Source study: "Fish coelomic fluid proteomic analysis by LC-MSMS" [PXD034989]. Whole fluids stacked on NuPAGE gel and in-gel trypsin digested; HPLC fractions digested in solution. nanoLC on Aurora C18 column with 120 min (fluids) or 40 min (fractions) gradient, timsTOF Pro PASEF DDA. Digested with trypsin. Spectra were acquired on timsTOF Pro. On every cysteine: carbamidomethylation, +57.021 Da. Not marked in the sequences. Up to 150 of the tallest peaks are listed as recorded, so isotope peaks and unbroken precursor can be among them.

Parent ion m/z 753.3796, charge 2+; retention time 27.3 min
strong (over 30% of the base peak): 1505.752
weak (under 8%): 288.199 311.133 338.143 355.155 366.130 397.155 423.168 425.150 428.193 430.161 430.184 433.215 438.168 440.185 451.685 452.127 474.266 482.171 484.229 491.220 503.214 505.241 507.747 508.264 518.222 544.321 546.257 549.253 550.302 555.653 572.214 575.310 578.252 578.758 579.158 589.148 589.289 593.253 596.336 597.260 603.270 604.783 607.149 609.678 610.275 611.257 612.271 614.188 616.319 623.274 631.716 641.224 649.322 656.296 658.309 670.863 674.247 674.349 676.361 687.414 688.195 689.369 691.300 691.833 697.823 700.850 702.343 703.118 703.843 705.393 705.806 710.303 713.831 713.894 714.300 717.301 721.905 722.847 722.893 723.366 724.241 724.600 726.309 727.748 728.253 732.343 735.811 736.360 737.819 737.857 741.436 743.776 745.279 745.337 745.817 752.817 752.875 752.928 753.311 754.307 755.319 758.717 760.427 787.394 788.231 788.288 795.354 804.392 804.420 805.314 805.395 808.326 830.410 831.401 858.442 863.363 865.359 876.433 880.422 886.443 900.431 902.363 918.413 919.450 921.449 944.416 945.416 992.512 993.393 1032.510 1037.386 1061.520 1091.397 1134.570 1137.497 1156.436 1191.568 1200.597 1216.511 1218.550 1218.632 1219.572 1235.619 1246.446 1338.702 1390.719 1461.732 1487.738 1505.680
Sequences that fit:
1) DRTTLDQTTGELR: 0.90
Intensity explained: 68% | Order not fixed by the main ion series: R2-L5, G10-E11, L12-R13
Peaks accounted for: 288.199: y2, 474.266: y4, 575.310: y5, 676.361: y6, 804.420: y7, 919.450: y8, 1390.719: y12, 702.343: b6, 830.410: b7, 1032.510: b9, 1218.550: b11, 787.394: y7-17, 508.264: y9-17(2+), 507.747: b9-18(2+), 674.349: a6, 1505.752: p